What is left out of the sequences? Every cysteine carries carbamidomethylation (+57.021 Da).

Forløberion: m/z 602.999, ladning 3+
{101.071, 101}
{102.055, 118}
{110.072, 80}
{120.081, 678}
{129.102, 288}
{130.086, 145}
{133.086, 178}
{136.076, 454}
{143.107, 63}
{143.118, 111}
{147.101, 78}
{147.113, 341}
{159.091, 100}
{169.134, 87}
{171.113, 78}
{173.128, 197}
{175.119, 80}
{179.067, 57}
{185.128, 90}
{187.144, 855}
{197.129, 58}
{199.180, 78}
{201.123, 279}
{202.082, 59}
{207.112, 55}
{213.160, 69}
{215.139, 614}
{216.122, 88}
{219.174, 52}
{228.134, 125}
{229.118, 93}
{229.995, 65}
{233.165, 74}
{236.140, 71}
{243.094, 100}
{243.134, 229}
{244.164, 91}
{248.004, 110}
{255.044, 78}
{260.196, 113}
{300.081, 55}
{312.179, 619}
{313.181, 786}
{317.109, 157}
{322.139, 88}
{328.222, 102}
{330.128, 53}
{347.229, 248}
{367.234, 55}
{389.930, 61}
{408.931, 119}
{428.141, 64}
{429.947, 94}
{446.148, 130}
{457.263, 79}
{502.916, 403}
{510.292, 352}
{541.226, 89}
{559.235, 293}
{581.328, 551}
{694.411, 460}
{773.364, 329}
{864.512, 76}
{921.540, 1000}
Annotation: 147.113 [y_1] | 260.196 [y_2] | 347.229 [y_3] | 510.292 [y_4] | 581.328 [y_5] | 694.411 [y_6] | 864.512 [y_8] | 921.540 [y_9] | 215.139 [b_2] | 328.222 [b_3] | 457.263 [b_4] | 773.364 [b_7] | 129.102 [y_1-H2O] | 130.086 [y_1-NH3] | 197.129 [b_2-H2O] | 187.144 [a_2] | 143.118 [int. IG-CO] | 171.113 [int. IG] | 173.128 [int. SL-CO] | 185.128 [int. LA] | 201.123 [int. SL] | 202.082 [int. SN] | 228.134 [int. IGG] | 229.118 [int. DI] | 243.134 [int. LE] | 317.109 [int. SND] | 322.139 [int. AYS] | 446.148 [int. ESND] | 102.055 [Imm-E] | 136.076 [Imm-Y]
Top hit: TILESNDIGGLLAYSLK
How sure: secure, 99%
Modified residues: none
Chemical formula: C81H135N19O27
Source protein: 26S proteasome non-ATPase regulatory subunit 1 (psmd1, F1QK93)
Protein positions: 167-183
Taxon: Danio rerio
Measured neutral mass: 1805.975 Da

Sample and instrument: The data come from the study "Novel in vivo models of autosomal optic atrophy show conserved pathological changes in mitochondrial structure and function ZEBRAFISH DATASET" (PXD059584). Sample species: Danio rerio. Sample conditions: material: larval heads. Digestion protease: trypsin. The instrument used was Q Exactive. Where isotope peaks gave a fragment's charge, it was converted to its singly charged m/z.